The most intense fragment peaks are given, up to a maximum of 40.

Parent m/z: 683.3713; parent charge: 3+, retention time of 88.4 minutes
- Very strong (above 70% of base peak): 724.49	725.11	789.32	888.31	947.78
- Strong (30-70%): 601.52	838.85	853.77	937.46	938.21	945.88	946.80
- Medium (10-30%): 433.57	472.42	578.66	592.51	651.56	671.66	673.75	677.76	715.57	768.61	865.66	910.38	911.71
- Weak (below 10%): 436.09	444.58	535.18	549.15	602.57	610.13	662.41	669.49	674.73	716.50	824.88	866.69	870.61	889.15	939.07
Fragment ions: none made
Leading candidate: none found

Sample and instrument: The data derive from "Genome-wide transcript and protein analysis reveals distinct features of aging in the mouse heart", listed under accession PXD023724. The sample originates from Mus musculus. Conditions of this sample: strain: Diversity Outbred; material: heart; mixed in run: 10 mice of ages 6, 12 and 18 months, both sexes. Enzyme used for proteolysis: trypsin. Instrument used: Orbitrap Fusion. Fragmentation used: CID. Expect fragment mass errors of up to 0.5 m/z.